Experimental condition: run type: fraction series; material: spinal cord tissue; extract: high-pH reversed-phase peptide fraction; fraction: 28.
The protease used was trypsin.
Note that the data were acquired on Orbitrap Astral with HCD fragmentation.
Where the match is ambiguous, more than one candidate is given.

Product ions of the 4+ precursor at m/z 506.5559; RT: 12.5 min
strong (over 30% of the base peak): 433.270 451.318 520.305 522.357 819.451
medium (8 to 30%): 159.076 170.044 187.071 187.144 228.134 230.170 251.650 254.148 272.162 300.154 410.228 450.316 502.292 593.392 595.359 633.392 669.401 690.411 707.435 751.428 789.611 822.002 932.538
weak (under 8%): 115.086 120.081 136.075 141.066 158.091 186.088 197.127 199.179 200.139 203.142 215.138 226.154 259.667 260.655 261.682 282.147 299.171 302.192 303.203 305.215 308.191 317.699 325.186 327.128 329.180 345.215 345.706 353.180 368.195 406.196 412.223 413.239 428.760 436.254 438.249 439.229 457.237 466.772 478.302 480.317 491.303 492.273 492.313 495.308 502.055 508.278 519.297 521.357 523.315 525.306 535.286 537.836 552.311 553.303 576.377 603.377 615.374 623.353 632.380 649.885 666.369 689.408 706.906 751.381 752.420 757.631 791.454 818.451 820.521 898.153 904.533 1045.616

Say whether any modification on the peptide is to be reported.
Yes, this peptide carries a TMTpro tag on the N-terminus and a TMTpro tag on K14.

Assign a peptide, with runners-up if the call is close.
- [TMTpro]-QSLGELIGTLNAAK[TMTpro] (0.99)

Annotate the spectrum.
141.066 GT-H2O internal, 158.091 NA-CO internal, 159.076 GT internal, 186.088 NA internal, 187.071 GE internal, 187.144 TL-CO internal, 197.127 TL-H2O internal, 200.139 LN-CO internal, 215.138 TL internal, 228.134 LN internal, 254.148 IGT-H2O internal, 261.682 y2++, 272.162 IGT internal, 282.147 LGE-H2O internal, 299.171 LNA internal, 300.154 LGE internal, 305.215 intact tag, 329.180 TLN internal, 345.706 y4-NH3++, 413.239 LGEL internal, 433.270 b1, 451.318 y1, 492.313 a2, 502.055 precursor-H2O++++, 520.305 b2, 522.357 y2, 593.392 y3, 615.374 b3-H2O, 633.392 b3, 690.411 b4, 707.435 y4, 791.454 a5, 819.451 b5, 820.521 y5, 904.533 y6-NH3, 932.538 b6, 1045.616 b7

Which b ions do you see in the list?
b1, b2, b3, b4, b5, b6 and b7.